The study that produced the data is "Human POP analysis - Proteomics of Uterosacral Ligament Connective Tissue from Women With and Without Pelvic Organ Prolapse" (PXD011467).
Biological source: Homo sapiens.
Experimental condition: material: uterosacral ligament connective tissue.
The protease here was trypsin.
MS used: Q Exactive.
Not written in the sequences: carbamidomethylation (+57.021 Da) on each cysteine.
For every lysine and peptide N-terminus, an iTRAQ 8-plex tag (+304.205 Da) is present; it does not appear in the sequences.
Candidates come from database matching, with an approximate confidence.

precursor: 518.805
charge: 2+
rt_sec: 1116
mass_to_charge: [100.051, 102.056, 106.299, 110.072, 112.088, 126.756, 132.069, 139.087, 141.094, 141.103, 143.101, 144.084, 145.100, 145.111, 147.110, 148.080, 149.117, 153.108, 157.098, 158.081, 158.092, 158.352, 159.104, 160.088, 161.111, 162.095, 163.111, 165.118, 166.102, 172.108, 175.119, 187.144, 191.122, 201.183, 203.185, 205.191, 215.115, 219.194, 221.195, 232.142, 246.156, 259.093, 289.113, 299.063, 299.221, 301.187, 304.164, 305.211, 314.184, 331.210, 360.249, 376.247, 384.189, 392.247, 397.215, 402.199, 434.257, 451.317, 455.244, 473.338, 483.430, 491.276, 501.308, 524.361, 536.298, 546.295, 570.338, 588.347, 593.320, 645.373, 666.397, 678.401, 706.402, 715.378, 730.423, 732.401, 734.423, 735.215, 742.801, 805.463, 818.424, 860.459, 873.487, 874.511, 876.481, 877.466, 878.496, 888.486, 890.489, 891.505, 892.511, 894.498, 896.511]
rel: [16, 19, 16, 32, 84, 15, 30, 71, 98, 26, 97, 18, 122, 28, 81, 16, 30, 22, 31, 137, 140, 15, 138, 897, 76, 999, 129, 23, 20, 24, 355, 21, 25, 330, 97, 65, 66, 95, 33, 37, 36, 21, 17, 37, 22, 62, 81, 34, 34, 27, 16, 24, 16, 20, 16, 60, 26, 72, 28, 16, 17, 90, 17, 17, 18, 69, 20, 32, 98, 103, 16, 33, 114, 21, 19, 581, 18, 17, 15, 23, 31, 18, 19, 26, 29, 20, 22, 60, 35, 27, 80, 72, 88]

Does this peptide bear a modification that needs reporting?
The answer is no.

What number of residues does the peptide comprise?
A total of 8 residues.

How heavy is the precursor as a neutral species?
In daltons, 1035.595, from (m/z − 1.00728) × 2.

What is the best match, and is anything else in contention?
SGSGLVGR, confident

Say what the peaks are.
112.09	immonium R-NH3
158.09	y1-NH3+
175.12	y1+
215.12	y2-NH3+
232.14	y2+
305.21	tag ion
314.18	y3-NH3+
331.21	y3+
392.25	b1+
501.31	y5+
536.30	b3+
570.34	y6-H2O+
588.35	y6+
593.32	b4+
645.37	y7+
706.40	b5+
805.46	b6+

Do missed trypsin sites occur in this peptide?
None.

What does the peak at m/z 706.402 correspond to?
The identity of the m/z 706.402 peak is b5+: the first 5 residues (SGSGL), charge 1+.